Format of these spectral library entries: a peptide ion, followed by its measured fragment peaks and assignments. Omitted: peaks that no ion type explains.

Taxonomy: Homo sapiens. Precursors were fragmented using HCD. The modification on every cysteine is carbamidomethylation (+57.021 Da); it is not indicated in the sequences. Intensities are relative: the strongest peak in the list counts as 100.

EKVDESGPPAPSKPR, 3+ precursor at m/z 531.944
169.098	2	internal PA
175.119	2	y1+
217.082	2	internal ES
240.135	22	b2-H2O+
245.077	3	internal DE
258.145	3	b2+
266.149	3	internal PPA
272.172	8	y2+
292.680	43	y5++
313.187	3	internal PSK
323.172	2	internal GPPA
339.203	4	b3-H2O+
357.215	7	b3+
364.165	2	b7-H2O++
376.725	4	y7++
400.267	4	y3+
412.693	8	b8-H2O++
421.699	8	b8++
425.252	31	y8++
453.760	6	y9++
454.227	2	b4-H2O+
461.217	3	b9-H2O++
472.242	2	b4+
487.300	13	y4+
488.930	3	y14+++
497.281	10	y10++
525.944	17	prec-H2O+++
552.793	2	y11-H2O++
561.801	7	y11++
566.341	2	y5-H2O+
567.327	3	y5-NH3+
583.276	2	b5-H2O+
584.353	100	y5+
619.314	18	y12++
655.391	17	y6+
668.847	20	y13++
727.326	21	b7-H2O+
745.337	26	b7+
752.442	59	y7+
824.382	4	b8-H2O+
842.389	3	b8+
849.498	5	y8+
906.520	3	y9+
1010.476	6	b10+
Confidence: confident, 99%

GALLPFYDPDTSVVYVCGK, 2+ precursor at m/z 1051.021
101.071	2	a2+
120.081	8	Imm-F
129.066	2	b2+
129.102	3	y1-H2O+
130.086	1	y1-NH3+
133.043	1	Imm-C(cam)
136.076	5	Imm-Y
147.113	3	y1+
183.149	2	internal LP-CO
185.128	2	internal AL
199.180	2	internal LL-CO
204.134	6	y2+
211.144	2	internal LP
214.155	4	a3+
217.133	18	internal PF-CO
227.175	1	internal LL
242.150	100	b3+
245.128	22	internal PF
314.134	1	internal PDT
327.239	9	a4+
355.233	9	b4+
364.164	14	y3+
408.191	6	internal PFY
426.164	2	internal FYD
452.288	2	b5+
463.233	7	y4+
500.235	2	internal PDTSV
523.218	23	internal PFYD
612.799	2	y11++
626.296	10	y5+
725.364	6	y6+
824.431	2	y7+
873.905	18	y15++
911.466	2	y8+
930.448	3	y16++
1012.510	3	y9+
1127.538	1	y10+
1224.591	22	y11+
1339.617	7	y12+
1502.680	5	y13+
1746.803	16	y15+
Confidence: confident, 99%

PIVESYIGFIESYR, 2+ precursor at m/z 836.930
120.081	28	Imm-F
136.075	13	Imm-Y
175.118	6	y1+
183.149	90	a2+
211.144	89	b2+
229.118	6	internal VE
310.211	24	b3+
425.214	10	y3+
439.252	24	b4+
554.261	8	y4+
671.339	11	b6-H2O+
814.410	11	y6+
871.432	100	y7+
984.511	55	y8+
1147.583	36	y9+
1234.602	53	y10+
1363.647	67	y11+
1462.719	82	y12+
Confidence: confident, 99%